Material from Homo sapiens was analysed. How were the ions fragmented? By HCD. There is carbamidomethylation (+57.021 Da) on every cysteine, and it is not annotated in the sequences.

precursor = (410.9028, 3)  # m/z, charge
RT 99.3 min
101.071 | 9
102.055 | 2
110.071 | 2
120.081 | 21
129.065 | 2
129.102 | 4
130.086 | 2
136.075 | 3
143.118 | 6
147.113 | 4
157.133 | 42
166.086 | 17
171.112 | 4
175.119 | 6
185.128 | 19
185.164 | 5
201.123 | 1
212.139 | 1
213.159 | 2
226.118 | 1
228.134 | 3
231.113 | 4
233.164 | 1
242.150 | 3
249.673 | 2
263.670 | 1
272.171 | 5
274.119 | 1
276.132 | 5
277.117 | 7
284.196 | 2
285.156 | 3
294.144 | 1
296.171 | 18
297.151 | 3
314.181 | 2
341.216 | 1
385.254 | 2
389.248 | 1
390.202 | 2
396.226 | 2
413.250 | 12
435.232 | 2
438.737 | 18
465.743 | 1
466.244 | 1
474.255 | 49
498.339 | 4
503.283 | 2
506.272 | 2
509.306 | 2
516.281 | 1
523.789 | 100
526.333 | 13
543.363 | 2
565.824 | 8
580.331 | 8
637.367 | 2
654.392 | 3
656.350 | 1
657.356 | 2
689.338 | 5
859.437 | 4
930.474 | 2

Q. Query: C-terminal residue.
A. Arginine, i.e. R.

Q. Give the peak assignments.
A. 175.119 y1, 272.171 y2, 435.232 y3, 296.171 y4++, 438.737 y7++, 474.255 y8++, 523.789 y9++, 580.331 y10++, 185.128 b2, 284.196 b3, 689.338 y5-NH3, 859.437 y7-NH3, 930.474 y8-NH3, 465.743 y8-NH3++, 157.133 a2, 101.071 internal-AG-CO, 129.065 internal-AG, 143.118 internal-VA-CO, 171.112 internal-VA, 185.164 internal-LV-CO, 213.159 internal-LV, 228.134 internal-VAG, 242.150 internal-AGI, 341.216 internal-LVAG, 136.075 imm. Y, 466.244 y8-NH3++ iso1

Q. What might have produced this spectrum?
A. ALVAGIDRYPR (prob. 99%)

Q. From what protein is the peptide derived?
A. Large ribosomal subunit protein eL27 (RPL27, P61353), residues 41 to 51.

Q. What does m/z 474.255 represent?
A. Ion: y8++. m/z: 474.255. Corresponds to the last 8 residues (AGIDRYPR), charge 2+.